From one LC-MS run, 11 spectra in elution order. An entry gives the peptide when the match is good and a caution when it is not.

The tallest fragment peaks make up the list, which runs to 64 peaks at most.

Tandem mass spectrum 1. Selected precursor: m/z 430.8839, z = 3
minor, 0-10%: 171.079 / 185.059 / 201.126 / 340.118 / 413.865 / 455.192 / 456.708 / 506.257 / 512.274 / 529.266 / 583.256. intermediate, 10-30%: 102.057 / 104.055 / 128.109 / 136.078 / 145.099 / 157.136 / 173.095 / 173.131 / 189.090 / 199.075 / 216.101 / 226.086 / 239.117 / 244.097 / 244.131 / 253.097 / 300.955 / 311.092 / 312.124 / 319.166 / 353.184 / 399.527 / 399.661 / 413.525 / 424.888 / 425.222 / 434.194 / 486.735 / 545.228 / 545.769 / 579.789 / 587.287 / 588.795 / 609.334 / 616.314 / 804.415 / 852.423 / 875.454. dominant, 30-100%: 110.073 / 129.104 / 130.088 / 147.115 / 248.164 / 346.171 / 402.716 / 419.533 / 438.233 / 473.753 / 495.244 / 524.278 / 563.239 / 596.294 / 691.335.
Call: NETAAIKEDGDK (99%)
Modified residues: none
Identified fragments: y1-H2O (129.10) | y8^2+ (438.23) | y9^2+ (473.75) | y1 (147.12) | y10^2+ (524.28) | y7^2+ (402.72) | y6 (691.34) | y1-NH3 (130.09) | y5 (563.24) | y6^2+ (346.17) | a2 (216.10) | y3 (319.17) | E immonium (102.06) | internal TA (173.10) | y8 (875.45) | internal TA-CO (145.10) | y5-H2O (545.23) | b2 (244.10) | y2-H2O (244.13) | y4 (434.19) | b2-H2O (226.09) | y7 (804.42) | y11-H2O^2+ (579.79) | y11^2+ (588.80)

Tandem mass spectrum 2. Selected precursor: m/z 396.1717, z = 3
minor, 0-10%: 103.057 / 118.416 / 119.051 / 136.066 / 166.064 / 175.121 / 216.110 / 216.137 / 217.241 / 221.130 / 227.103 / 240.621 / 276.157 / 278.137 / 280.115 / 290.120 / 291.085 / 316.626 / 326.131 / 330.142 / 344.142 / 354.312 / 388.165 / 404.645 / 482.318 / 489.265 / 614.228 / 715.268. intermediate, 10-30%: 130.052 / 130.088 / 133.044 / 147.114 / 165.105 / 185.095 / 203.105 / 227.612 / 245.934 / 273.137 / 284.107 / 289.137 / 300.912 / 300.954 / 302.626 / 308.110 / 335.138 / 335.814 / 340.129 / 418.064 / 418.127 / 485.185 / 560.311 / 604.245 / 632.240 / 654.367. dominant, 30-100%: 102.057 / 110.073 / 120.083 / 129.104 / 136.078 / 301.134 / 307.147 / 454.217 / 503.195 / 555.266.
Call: YHSDETFC(cam)K (99%)
Modified residues: carbamidomethylation on C8
Identified fragments: y3 (454.22) | y2 (307.15) | b2 (301.13) | F immonium (120.08) | Y immonium (136.08) | H immonium (110.07) | b4 (503.20) | y1-H2O (129.10) | E immonium (102.06) | y4 (555.27) | y1 (147.11) | b5 (632.24) | internal FC(cam) (308.11) | a2 (273.14) | b4-H2O (485.19) | C(cam) immonium (133.04) | internal HSD (340.13) | y1-NH3 (130.09) | y2-H2O (289.14) | a5 (604.25) | y3^2+ (227.61) | b3 (388.17) | internal FC(cam)-CO (280.12) | y2-NH3 (290.12) | b5-H2O (614.23) | b5^2+ (316.63) | y4^2+ (278.14)

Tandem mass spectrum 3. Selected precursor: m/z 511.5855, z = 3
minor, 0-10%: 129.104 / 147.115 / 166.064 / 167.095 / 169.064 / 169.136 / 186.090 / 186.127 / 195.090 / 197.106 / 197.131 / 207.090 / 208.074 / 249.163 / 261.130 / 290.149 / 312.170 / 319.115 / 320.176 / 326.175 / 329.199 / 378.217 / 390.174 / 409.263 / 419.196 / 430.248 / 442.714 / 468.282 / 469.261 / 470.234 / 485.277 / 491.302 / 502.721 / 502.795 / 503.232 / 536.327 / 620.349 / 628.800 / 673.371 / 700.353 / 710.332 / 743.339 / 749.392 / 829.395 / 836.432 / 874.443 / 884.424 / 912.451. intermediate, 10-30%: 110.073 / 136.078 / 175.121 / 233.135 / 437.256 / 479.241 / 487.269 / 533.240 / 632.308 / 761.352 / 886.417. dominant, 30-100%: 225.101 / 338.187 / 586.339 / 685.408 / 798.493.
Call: LYSEQYEESTRK (90%)
Modified residues: none
Identified fragments: Y immonium (136.08) | a2 (249.16) | y10^2+ (628.80) | y1-H2O (129.10) | y11^2+ (710.33) | y7 (912.45) | y6 (749.39) | y1 (147.12) | y5 (620.35) | y4 (491.30)
Probable second peptide in the scan: SHIVVGTPGR/2 at m/z 511.80, with y1 (175.12) | b2 (225.10) | y3 (329.20) | b3 (338.19) | y4 (430.25) | b4 (437.26) | y5 (487.27) | b5 (536.33) | y6 (586.34) | y7 (685.41) | y8 (798.49)

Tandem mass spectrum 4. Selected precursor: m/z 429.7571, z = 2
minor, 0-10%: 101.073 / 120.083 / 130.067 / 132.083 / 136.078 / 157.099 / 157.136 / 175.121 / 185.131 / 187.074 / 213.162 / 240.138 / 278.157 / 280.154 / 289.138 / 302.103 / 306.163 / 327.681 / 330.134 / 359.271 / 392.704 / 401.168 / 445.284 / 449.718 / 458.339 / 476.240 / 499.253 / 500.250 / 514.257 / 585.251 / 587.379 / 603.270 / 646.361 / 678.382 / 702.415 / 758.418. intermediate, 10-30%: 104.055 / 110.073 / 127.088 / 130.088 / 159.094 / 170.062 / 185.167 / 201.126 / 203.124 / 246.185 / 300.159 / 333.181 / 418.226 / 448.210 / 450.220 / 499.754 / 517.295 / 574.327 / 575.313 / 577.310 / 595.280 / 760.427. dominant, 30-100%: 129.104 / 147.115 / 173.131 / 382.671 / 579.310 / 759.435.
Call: VGDEVLVK (99%)
Modified residues: none
Identified fragments: y7 (759.44) | a2 (129.10) | y1 (147.12) | y1-NH3 (130.09) | y2 (246.19) | y6 (702.42) | b2 (157.10) | b4 (401.17) | internal GDE (302.10) | y3 (359.27) | y5 (587.38) | y4 (458.34)

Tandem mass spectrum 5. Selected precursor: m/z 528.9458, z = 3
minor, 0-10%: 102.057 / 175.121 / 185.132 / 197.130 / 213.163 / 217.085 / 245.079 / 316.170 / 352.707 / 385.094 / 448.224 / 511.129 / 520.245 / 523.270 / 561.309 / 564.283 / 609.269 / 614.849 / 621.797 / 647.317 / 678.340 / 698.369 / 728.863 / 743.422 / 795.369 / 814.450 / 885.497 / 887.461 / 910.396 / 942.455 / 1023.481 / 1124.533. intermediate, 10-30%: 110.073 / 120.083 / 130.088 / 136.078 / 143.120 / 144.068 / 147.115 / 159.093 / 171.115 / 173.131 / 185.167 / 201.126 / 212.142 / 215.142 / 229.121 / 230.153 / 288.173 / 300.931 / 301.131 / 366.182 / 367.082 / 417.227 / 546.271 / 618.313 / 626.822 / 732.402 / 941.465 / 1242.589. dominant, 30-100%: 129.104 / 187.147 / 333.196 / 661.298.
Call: KTLDSVNEHLDWK (99%)
Modified residues: none
Identified fragments: y1-H2O (129.10) | y2 (333.20) | y1 (147.12) | b11^2+ (626.82) | H immonium (110.07) | y1-NH3 (130.09) | y7 (941.47) | b2 (230.15) | b2-H2O (212.14) | b11-NH3^2+ (618.31) | internal HLD (366.18) | y10 (1242.59) | W immonium (159.09) | E immonium (102.06) | y2-NH3 (316.17) | y10^2+ (621.80) | y4 (561.31) | y5 (698.37) | y12^2+ (728.86) | precursor-NH3^3+ (523.27) | y11^2+ (678.34) | y3 (448.22) | y9^2+ (564.28) | b8 (887.46)

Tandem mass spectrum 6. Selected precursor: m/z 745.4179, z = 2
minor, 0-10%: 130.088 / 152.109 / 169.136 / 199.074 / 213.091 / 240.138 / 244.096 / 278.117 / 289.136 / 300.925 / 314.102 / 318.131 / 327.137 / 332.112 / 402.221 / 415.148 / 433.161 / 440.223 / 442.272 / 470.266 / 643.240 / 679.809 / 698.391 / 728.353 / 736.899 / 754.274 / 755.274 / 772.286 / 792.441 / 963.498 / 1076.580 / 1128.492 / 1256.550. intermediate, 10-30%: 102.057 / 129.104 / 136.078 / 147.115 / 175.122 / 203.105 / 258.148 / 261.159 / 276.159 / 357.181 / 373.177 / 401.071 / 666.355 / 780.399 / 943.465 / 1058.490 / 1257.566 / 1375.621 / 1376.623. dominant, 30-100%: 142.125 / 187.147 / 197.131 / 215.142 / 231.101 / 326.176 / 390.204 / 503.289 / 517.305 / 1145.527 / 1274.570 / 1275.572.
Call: KGEVLGNPSFTVNK (85%); or anything else (15%)
Modified residues: none
Identified fragments: y1-H2O (129.10) | y1 (147.12) | y2 (261.16) | E immonium (102.06) | y7 (792.44) | y1-NH3 (130.09) | y9 (963.50) | precursor-NH3^2+ (736.90) | b7 (698.39) | y10 (1076.58)
Probable second peptide in the scan: ITESDYNYINEK/2 at m/z 744.86, with b2 (215.14) | y2 (276.16) | y3 (390.20) | y4 (503.29) | y5 (666.36) | y6 (780.40) | y7 (943.47) | y8 (1058.49) | y9 (1145.53) | y10 (1274.57) | y11 (1375.62)

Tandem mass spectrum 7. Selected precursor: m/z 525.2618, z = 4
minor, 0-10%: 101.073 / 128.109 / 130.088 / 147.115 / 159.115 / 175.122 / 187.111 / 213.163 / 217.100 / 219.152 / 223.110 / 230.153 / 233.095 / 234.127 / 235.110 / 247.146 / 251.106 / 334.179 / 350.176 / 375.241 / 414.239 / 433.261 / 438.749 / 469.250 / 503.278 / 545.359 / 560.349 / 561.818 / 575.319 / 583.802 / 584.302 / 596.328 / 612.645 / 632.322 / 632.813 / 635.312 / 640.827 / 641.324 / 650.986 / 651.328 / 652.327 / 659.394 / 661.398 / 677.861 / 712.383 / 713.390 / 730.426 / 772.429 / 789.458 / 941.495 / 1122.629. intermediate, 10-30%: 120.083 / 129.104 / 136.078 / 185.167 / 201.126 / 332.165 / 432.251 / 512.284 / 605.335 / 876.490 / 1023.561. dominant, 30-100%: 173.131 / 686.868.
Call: FDSDKVESAGGIKEPDFEK (60%); or anything else (40%)
Identified fragments: F immonium (120.08) | y1 (147.12) | a2 (235.11) | y1-NH3 (130.09) | y18^3+ (650.99) | y5 (635.31) | y17^3+ (612.65)

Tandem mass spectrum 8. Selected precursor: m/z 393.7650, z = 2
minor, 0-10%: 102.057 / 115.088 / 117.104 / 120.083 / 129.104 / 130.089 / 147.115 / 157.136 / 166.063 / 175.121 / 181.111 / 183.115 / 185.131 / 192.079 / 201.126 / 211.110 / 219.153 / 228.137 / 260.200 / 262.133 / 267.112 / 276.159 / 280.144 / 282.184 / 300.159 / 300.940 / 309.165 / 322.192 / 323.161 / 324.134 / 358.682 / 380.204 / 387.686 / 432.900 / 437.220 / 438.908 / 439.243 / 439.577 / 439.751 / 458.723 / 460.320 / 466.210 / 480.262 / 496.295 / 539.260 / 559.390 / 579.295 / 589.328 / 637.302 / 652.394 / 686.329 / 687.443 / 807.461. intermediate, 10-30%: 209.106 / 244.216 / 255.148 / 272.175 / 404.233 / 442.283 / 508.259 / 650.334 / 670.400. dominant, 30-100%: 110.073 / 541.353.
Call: VQVSIIK (90%)
Modified residues: none
Identified fragments: y5 (559.39) | y1-H2O (129.10) | y1 (147.12) | b2 (228.14) | b2-NH3 (211.11) | y2 (260.20) | y6 (687.44) | y4 (460.32) | y1-NH3 (130.09)
Probable second peptide in the scan: LAAHADLAHEVGIPR/4 at m/z 393.22, with y1 (175.12) | b2 (185.13) | y2 (272.18) | y4 (442.28) | y5 (541.35) | b6 (579.30) | y6 (670.40) | y7 (807.46)

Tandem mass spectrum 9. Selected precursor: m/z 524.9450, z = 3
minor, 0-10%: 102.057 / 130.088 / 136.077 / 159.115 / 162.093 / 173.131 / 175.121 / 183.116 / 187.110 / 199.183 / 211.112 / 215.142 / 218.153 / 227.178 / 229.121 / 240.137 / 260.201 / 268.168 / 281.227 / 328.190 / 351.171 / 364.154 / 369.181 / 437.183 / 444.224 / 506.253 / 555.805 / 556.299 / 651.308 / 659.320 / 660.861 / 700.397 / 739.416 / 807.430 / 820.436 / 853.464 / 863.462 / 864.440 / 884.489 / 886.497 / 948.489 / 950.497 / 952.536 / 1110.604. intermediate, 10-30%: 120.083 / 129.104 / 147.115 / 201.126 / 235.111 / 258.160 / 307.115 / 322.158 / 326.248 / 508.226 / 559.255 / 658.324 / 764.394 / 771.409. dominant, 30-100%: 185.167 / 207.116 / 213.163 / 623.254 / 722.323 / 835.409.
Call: SFEVGTVNENHVLK (99%)
Modified residues: none
Identified fragments: a2 (207.12) | F immonium (120.08) | y1 (147.12) | y1-H2O (129.10) | b2 (235.11) | y7 (853.46) | y1-NH3 (130.09) | y10^2+ (555.81) | b3 (364.15) | y2 (260.20) | y10 (1110.60) | y8 (952.54) | y6 (739.42) | E immonium (102.06) | y12-H2O^2+ (660.86)
Probable second peptide in the scan: VLLVDADM(ox)R/2 at m/z 524.29, with y1 (175.12) | b2 (213.16) | y2 (322.16) | b3 (326.25) | y4 (508.23) | y5 (623.25) | y6 (722.32) | y7 (835.41) | y8 (948.49)

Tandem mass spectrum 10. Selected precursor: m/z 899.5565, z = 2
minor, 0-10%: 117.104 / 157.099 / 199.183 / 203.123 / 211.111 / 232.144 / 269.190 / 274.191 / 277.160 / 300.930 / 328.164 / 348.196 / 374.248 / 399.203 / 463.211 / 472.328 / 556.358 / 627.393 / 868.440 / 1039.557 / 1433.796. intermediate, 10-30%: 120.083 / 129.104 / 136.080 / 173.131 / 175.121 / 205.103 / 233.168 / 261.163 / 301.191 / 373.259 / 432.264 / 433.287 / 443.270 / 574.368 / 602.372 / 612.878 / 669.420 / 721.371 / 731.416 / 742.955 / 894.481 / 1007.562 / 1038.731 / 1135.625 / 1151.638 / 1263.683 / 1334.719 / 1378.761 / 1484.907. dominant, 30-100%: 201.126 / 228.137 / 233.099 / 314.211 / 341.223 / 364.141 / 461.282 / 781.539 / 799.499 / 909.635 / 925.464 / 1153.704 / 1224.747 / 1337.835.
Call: SILFIADEKPVLVVVR (99%)
Modified residues: none
Identified fragments: y11 (1224.75) | b3 (314.21) | y7 (781.54) | b4 (461.28) | b2 (201.13) | y10 (1153.70) | y14^2+ (799.50) | y12 (1337.84) | y8 (909.64) | y13^2+ (742.96) | a2 (173.13) | y12^2+ (669.42) | a4 (433.29) | internal LF (261.16) | y1 (175.12) | b4-H2O (443.27) | y13 (1484.91) | y11^2+ (612.88) | internal LF-CO (233.17) | b5 (574.37) | F immonium (120.08) | y3 (373.26) | b5-H2O (556.36) | internal ILF (374.25) | y2 (274.19) | y4 (472.33) | b6-H2O (627.39)

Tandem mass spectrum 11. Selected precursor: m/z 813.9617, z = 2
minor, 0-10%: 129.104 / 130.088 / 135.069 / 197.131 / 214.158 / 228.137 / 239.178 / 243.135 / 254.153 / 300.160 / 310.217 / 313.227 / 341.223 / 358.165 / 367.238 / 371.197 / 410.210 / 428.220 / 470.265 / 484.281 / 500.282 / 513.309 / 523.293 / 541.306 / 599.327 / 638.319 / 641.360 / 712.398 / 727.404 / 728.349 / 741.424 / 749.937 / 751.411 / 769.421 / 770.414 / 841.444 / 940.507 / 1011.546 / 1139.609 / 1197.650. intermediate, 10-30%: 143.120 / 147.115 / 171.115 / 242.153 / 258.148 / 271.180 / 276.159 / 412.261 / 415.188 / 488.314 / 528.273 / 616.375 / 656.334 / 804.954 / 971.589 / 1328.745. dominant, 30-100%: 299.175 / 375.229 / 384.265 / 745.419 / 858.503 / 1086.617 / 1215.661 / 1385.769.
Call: AGIGIEDILEQIVEK (99%)
Modified residues: none
Identified fragments: y10 (1215.66) | b4 (299.18) | y7 (858.50) | a5 (384.27) | y9 (1086.62) | y12 (1385.77) | y6 (745.42) | y3 (375.23) | y8 (971.59) | internal GI-CO (143.12) | y5 (616.38) | y2 (276.16) | y4 (488.31) | b5 (412.26) | internal GI (171.12) | b3 (242.15) | y11 (1328.75) | a4 (271.18) | y1 (147.12) | precursor-H2O^2+ (804.95) | b7 (656.33) | y2-H2O (258.15) | internal GIED (415.19) | b8 (769.42) | internal LEQ (371.20) | y10-H2O (1197.65) | b7-H2O (638.32) | b6 (541.31) | a6 (513.31) | internal EQIV (470.27) | y10-H2O^2+ (599.33) | a3 (214.16) | internal IED (358.17) | internal GIG (228.14) | b10 (1011.55) | y1-H2O (129.10) | internal QIV (341.22) | b11 (1139.61) | y1-NH3 (130.09) | y13-NH3^2+ (741.42) | b8-H2O (751.41) | internal ILEQ (484.28) | b6-H2O (523.29) | internal IE (243.14) | y13^2+ (749.94) | y6-H2O (727.40) | internal GIE (300.16)

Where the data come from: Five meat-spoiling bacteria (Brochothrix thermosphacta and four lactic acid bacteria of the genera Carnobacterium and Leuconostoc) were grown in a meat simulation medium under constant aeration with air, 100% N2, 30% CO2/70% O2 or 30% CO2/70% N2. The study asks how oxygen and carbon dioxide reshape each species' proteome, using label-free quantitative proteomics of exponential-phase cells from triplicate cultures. The digestion used trypsin. Spectra from Q Exactive HF-X, fragmentation method HCD.